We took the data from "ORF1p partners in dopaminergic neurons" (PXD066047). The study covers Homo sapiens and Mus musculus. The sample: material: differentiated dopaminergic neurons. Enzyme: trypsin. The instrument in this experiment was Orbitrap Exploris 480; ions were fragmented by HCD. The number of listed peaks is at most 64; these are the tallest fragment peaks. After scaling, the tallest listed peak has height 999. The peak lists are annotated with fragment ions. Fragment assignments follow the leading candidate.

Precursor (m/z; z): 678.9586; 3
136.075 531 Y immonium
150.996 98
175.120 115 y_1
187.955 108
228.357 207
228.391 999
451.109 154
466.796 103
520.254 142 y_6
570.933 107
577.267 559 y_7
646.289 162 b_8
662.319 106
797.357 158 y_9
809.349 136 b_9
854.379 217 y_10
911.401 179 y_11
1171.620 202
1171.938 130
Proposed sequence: SRGGSGGSYGGGGSGGGYGGGSGSR
Conf.: 90%
Modified residues: none
Molecular formula: C78H119N31O34
Matched intensity: 50%
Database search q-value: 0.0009
Protein: Keratin, type I cytoskeletal 9 (KRT9, P35527)
Observed mass: 2033.854 Da
Peptide ends: one end was not made by the enzyme